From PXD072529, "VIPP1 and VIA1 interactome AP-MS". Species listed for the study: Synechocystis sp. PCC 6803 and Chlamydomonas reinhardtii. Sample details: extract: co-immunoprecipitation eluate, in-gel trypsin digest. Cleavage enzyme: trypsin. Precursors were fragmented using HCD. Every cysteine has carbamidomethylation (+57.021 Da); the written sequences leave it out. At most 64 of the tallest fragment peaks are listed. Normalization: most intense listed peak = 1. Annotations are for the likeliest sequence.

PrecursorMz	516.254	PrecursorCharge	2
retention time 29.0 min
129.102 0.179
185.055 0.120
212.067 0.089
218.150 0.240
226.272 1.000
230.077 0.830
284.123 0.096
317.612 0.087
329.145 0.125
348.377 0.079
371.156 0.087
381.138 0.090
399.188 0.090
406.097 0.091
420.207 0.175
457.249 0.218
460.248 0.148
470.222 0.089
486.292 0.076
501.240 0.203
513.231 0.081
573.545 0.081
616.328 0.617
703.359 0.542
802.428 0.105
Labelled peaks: 218.150 -> y2; 420.207 -> y4; 616.328 -> y6; 703.359 -> y7; 802.428 -> y8; 230.077 -> b2; 329.145 -> b3; 513.231 -> b5; 129.102 -> y1-H2O; 212.067 -> b2-H2O; 399.188 -> int. PVSD; 470.222 -> int. PVSDA
First choice: DNVSPVSDAK (confident)
Molecular formula: C42H70N12O18; Bonds covered: 6 of 9; Protein: Peptidase M50 domain-containing protein (CHLRE_03g206929v5, A0A2K3DZR6); Taxon: Chlamydomonas reinhardtii; Observed mass: 1030.493 Da; Order not shown by the fragments: D1-N2, S7-D8, A9-K10